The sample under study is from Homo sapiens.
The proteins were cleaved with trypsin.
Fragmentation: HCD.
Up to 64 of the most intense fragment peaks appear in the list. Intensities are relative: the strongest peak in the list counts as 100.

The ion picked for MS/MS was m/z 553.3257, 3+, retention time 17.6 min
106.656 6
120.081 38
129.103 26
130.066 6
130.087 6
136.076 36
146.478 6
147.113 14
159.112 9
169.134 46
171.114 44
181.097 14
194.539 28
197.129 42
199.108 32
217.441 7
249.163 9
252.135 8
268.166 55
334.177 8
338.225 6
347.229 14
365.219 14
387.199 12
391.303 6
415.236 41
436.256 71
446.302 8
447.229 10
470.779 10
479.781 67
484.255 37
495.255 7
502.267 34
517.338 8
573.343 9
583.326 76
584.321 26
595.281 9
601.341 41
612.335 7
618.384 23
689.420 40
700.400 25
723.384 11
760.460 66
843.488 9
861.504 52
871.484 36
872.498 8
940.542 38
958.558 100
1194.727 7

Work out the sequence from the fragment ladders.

Precursor m/z 553.3257, charge 3+, neutral mass 1656.955 Da.

y series, reading in from the C-terminus, initial value water plus a proton (19.018):
y1 147.113: +128.095 = K
y3 347.229: +200.116 = a gap that could be L/I + S, or T + V
y4 446.302: +99.073 = V
y5 517.338: +71.036 = A
y6 618.384: +101.046 = T
y7 689.420: +71.036 = A
y8 760.460: +71.040 = A
y9 861.504: +101.044 = T
y10 958.558: +97.054 = P
Spacing between the final y ion and MH+: 699.40 = a gap that this step does not resolve

b fragments, read from the N-terminus, starting with one proton (1.007):
b2 197.129: +196.122 = a gap that could be P + V
b3 268.166: +71.037 = A
b4 415.236: +147.070 = F
b5 502.267: +87.031 = S
b6 601.341: +99.074 = V
b7 700.400: +99.059 = V

That gives <gap 196.122>AFSVVPTAATAV<gap 200.116>K; these steps do not settle the rest.

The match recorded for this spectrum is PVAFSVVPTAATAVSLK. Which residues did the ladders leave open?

PV weighs 196.121, for the gap of 196.122.
SL weighs 200.116, for the gap of 200.116.
Total: 1656.945 Da calculated, 1656.955 Da from the precursor.

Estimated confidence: secure, 99%
Ion assignments: 147.11 y1 +K | 347.23 y3 +SL | 446.30 y4 +V | 517.34 y5 +A | 618.38 y6 +T | 689.42 y7 +A | 760.46 y8 +A | 861.50 y9 +T | 958.56 y10 +P | 479.78 y10²⁺ | 197.13 b2 +PV | 268.17 b3 +A | 415.24 b4 +F | 502.27 b5 +S | 601.34 b6 +V | 700.40 b7 +V | 129.10 y1-H2O | 130.09 y1-NH3 | 843.49 y9-H2O | 940.54 y10-H2O | 470.78 y10-H2O²⁺ | 484.26 b5-H2O | 583.33 b6-H2O | 169.13 a2 | 573.34 a6 | 171.11 internal VA | 181.10 internal PT-H2O | 199.11 internal PT | 334.18 internal FSV | 120.08 F immonium